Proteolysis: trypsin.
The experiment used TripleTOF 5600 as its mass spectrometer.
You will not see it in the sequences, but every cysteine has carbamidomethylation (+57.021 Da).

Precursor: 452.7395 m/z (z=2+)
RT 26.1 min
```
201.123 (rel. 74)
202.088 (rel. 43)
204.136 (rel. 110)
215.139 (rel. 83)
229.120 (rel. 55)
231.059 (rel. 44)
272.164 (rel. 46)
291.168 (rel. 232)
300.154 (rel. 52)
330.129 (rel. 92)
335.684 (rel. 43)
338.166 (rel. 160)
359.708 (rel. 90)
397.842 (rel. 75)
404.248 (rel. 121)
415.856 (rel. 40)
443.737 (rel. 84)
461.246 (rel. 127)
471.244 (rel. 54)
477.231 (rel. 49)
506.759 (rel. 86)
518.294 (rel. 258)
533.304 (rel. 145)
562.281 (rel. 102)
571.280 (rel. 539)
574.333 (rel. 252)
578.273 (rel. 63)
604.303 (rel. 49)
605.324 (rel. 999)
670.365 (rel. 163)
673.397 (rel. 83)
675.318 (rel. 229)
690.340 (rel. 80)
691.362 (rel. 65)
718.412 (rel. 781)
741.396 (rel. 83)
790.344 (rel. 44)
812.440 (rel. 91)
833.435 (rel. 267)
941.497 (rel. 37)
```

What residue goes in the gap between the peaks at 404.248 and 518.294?
It works out to 114.046, which fits asparagine (N) (residue mass 114.043).

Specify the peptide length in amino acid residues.
Residue count: 9.

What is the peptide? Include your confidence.
ADLSNISGK
Probability correct: 99%
Other possibilities: none close

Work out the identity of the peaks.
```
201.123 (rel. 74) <int LS>
202.088 (rel. 43) <unknown>
204.136 (rel. 110) <y2>
215.139 (rel. 83) <unknown>
229.120 (rel. 55) <unknown>
231.059 (rel. 44) <unknown>
272.164 (rel. 46) <a3>
291.168 (rel. 232) <y3>
300.154 (rel. 52) <b3>
330.129 (rel. 92) <unknown>
335.684 (rel. 43) <unknown>
338.166 (rel. 160) <unknown>
359.708 (rel. 90) <y7^2>
397.842 (rel. 75) <unknown>
404.248 (rel. 121) <y4>
415.856 (rel. 40) <unknown>
443.737 (rel. 84) <p-H2O^2>
461.246 (rel. 127) <unknown>
471.244 (rel. 54) <unknown>
477.231 (rel. 49) <unknown>
506.759 (rel. 86) <unknown>
518.294 (rel. 258) <y5>
533.304 (rel. 145) <unknown>
562.281 (rel. 102) <unknown>
571.280 (rel. 539) <unknown>
574.333 (rel. 252) <unknown>
578.273 (rel. 63) <unknown>
604.303 (rel. 49) <unknown>
605.324 (rel. 999) <y6>
670.365 (rel. 163) <unknown>
673.397 (rel. 83) <unknown>
675.318 (rel. 229) <unknown>
690.340 (rel. 80) <unknown>
691.362 (rel. 65) <unknown>
718.412 (rel. 781) <y7>
741.396 (rel. 83) <unknown>
790.344 (rel. 44) <unknown>
812.440 (rel. 91) <unknown>
833.435 (rel. 267) <y8>
941.497 (rel. 37) <unknown>
```

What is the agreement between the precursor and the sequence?
m/z (calc) = 452.7404; error = -1.9 ppm.